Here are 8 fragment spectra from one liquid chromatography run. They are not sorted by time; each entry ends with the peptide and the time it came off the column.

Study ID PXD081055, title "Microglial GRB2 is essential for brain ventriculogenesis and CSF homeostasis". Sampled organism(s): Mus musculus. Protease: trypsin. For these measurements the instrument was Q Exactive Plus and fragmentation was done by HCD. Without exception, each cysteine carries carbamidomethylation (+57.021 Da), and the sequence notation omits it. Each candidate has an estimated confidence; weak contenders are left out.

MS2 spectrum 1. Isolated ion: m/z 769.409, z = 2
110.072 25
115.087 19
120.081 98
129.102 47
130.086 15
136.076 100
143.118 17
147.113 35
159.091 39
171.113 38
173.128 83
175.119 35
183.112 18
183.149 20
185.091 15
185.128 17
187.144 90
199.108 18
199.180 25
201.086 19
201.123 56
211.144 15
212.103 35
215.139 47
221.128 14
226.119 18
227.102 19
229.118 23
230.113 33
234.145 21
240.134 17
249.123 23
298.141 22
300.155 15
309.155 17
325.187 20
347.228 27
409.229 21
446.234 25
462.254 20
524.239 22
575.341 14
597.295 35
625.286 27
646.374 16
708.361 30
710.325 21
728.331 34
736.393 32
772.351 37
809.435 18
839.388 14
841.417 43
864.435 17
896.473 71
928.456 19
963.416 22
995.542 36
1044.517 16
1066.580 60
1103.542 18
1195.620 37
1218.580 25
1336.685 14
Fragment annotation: a2 (115.087) | y1-18 (129.102) | y1-17 (130.086) | Y immonium (136.076) | y1 (147.113) | b3-18 (212.103) | b3 (230.113) | int. EAV (300.155) | b4-18 (325.187) | y3 (347.228) | y4 (462.254) | y5 (575.341) | y6 (646.374) | y7 (809.435) | y8 (896.473) | y9 (995.542) | y10 (1066.580) | y11 (1195.620)
Rank 1: AASLEAVSYAIDSLK [very strong, 99%]
Apparently also in the isolation window: TIIDMSSANGVDYVIMGMPHR/3 at m/z 769.71, with y1 (175.119) | b2 (215.139) | y3 (409.229) | y5 (597.295) | y6 (728.331) | y7 (841.417) | y9 (1103.542) | y10 (1218.580)
RT (min): 132.9

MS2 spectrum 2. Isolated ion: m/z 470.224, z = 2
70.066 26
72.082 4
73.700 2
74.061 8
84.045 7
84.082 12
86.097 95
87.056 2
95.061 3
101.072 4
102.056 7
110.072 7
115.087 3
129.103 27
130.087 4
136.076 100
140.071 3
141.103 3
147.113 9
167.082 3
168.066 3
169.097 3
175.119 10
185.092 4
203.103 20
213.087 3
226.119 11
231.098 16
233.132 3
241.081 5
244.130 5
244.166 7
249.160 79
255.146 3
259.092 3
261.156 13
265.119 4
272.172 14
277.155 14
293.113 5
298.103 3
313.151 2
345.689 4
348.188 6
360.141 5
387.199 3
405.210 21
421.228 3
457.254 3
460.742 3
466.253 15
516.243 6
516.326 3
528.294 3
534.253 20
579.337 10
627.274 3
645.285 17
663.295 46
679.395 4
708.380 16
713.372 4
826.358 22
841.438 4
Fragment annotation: E-18 immonium (84.045) | K-17 immonium (84.082) | L/I immonium (86.097) | N immonium (87.056) | E immonium (102.056) | y1-18 (129.103) | y1-17 (130.087) | Y immonium (136.076) | y1 (147.113) | int. EE-28 (231.098) | int. EE-18 (241.081) | y2-17 (244.130) | a2 (249.160) | int. EE (259.092) | y2 (261.156) | int. YE-28 (265.119) | b2 (277.155) | int. YE (293.113) | y3 (348.188) | y4-18 (387.199) | y4 (405.210) | y5-18 (516.243) | y5 (534.253) | y6-18 (645.285) | y6 (663.295) | y7 (826.358)
Rank 1: LYEEGSNK [very strong, 99%]
RT (min): 18.9

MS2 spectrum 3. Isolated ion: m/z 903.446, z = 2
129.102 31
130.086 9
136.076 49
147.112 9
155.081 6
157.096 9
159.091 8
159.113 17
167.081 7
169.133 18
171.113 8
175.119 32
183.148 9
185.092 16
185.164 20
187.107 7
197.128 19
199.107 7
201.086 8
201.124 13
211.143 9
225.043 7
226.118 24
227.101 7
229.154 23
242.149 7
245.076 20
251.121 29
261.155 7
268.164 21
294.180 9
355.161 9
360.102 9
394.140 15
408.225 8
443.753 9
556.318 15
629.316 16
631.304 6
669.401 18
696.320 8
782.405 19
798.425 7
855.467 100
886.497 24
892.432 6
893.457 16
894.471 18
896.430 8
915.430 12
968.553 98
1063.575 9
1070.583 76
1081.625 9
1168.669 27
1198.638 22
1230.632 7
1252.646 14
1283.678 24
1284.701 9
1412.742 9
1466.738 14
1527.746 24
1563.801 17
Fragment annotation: y1 (175.119) | a2 (251.121) | int. GPL (268.164) | int. DED (360.102) | b3 (394.140) | y5 (556.318) | y6 (669.401) | y8 (855.467) | y9 (968.553) | y10 (1081.625) | y11 (1168.669) | y12 (1283.678) | y13 (1412.742) | y14 (1527.746)
Rank 1: MFDEDSILGELNGPLR [strong, 90%]
RT (min): 146.6

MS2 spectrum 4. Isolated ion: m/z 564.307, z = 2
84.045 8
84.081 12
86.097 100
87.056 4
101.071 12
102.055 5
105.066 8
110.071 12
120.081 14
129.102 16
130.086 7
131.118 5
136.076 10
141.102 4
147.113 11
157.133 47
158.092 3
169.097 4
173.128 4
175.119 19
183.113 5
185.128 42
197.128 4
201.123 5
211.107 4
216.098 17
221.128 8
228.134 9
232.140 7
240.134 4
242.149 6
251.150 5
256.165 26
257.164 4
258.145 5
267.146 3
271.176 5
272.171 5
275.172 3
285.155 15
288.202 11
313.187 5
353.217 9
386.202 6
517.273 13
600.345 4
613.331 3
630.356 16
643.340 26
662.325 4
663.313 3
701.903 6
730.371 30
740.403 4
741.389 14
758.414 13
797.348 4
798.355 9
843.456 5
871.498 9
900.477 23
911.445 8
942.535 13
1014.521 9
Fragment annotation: E-18 immonium (84.045) | L/I immonium (86.097) | N immonium (87.056) | E immonium (102.055) | y1-17 (158.092) | y1 (175.119) | b2-17 (211.107) | b2 (228.134) | int. GLS-18 (240.134) | a3 (257.164) | int. GLS (258.145) | b3-18 (267.146) | y2-17 (271.176) | b3 (285.155) | y2 (288.202) | y5 (643.340) | y6 (730.371) | y7 (843.456) | y8 (900.477) | y9 (1014.521)
Rank 1: INGLSPEEIR [very strong, 99%]
Apparently also in the isolation window: ALALQLNQQK/2 at m/z 563.83, with y1 (147.113) | b2 (185.128) | b3 (256.165) | y2 (275.172) | y4 (517.273) | y5 (630.356) | y6 (758.414) | y7 (871.498) | y8 (942.535)
RT (min): 63.5

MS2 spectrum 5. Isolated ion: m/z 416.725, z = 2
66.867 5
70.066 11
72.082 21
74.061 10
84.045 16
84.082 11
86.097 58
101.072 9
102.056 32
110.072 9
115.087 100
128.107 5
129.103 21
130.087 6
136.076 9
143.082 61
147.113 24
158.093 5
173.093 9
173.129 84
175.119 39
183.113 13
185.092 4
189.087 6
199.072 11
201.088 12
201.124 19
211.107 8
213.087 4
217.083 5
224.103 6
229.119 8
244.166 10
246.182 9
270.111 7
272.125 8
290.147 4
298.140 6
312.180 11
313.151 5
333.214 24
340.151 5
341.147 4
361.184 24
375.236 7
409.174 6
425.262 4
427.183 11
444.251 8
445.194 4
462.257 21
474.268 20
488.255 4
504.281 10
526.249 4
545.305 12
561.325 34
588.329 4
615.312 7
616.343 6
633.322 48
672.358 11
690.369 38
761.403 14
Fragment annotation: V immonium (72.082) | E-18 immonium (84.045) | K-17 immonium (84.082) | E immonium (102.056) | a2 (115.087) | y1-18 (129.103) | y1-17 (130.087) | b2 (143.082) | y1 (147.113) | y2 (246.182) | b3 (272.125) | y3 (333.214) | y4-18 (444.251) | int. EVES (445.194) | y4 (462.257) | y5 (561.325) | y6-18 (672.358) | y6 (690.369) | y7 (761.403)
Rank 1: AAEVESVK [very strong, 99%]
RT (min): 21.0

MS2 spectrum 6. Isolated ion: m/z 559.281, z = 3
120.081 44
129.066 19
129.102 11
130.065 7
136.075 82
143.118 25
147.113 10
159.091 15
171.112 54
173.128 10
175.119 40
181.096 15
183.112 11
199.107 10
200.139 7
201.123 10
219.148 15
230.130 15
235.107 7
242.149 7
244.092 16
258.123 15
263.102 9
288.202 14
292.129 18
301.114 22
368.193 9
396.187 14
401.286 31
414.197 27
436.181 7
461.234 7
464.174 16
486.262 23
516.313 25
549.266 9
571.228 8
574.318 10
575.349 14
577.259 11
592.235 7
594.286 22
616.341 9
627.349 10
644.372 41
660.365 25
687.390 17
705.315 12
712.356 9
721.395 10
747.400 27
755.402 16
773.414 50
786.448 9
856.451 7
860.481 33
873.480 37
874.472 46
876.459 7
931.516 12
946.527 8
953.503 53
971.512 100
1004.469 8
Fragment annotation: int. GA (129.066) | Y immonium (136.075) | a2 (143.118) | b2 (171.112) | y1 (175.119) | int. PT-18 (181.096) | int. PT (199.107) | b3 (242.149) | int. QD (244.092) | y2 (288.202) | int. YQ (292.129) | int. GAGD (301.114) | b5-18 (396.187) | y3 (401.286) | b5 (414.197) | int. GDYQ (464.174) | y8^2+ (486.262) | y4 (516.313) | a6 (549.266) | b6 (577.259) | y5-17 (627.349) | y5 (644.372) | b7 (705.315) | y6-18 (755.402) | y6 (773.414) | y7-18 (856.451) | y8-18 (953.503) | y8 (971.512)
Rank 1: IGAGDYQPTEQDILR [very strong, 99%]
RT (min): 84.2

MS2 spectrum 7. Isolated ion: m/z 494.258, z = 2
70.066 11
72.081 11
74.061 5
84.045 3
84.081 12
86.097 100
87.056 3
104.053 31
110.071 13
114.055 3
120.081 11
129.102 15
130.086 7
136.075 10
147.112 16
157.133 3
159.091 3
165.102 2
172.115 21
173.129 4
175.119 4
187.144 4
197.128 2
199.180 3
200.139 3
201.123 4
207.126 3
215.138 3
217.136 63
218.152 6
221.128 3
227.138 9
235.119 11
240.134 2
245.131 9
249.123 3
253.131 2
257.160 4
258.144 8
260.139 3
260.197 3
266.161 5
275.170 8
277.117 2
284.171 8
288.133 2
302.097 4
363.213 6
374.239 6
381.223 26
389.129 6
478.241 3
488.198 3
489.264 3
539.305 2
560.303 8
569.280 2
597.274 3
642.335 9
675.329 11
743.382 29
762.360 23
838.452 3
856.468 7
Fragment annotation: P immonium (70.066) | T immonium (74.061) | K-17 immonium (84.081) | L/I immonium (86.097) | N immonium (87.056) | M immonium (104.053) | H immonium (110.071) | F immonium (120.081) | y1-18 (129.102) | y1-17 (130.086) | y1 (147.112) | int. LT-28 (187.144) | int. LT-18 (197.128) | int. PH-28 (207.126) | int. LT (215.138) | a2 (217.136) | int. TF-28 (221.128) | int. PH (235.119) | b2 (245.131) | int. TF (249.123) | y2-18 (266.161) | y2 (284.171) | y3-18 (363.213) | y3 (381.223) | y4-17 (478.241) | y5 (642.335) | y6 (743.382) | y7-18 (838.452) | y7 (856.468)
Rank 1: MLTFNPHK [very strong, 99%]
RT (min): 49.6

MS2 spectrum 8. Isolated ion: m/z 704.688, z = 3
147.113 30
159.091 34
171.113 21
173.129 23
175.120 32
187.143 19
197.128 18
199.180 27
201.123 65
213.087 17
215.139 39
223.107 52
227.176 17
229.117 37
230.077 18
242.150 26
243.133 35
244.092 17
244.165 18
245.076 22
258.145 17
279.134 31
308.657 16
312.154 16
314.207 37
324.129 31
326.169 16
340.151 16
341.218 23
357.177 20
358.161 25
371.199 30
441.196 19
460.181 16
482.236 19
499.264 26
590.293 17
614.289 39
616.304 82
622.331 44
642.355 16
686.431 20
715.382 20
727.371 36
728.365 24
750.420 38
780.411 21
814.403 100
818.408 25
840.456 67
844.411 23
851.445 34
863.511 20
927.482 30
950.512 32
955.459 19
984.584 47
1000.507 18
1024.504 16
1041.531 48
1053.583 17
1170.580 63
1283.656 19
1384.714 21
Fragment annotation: y1 (147.113) | b3 (242.150) | int. LSL (314.207) | int. IED-18 (340.151) | int. LEN (357.177) | int. IED (358.161) | y4-17 (482.236) | y4 (499.264) | y5 (614.289) | y6 (727.371) | y7 (814.403) | y8 (927.482) | y9-17 (1024.504) | y9 (1041.531) | y10 (1170.580) | y11 (1283.656) | y12 (1384.714)
Rank 1: AGIEDIETLENLSLDQHSK [very strong, 99%]
RT (min): 117.5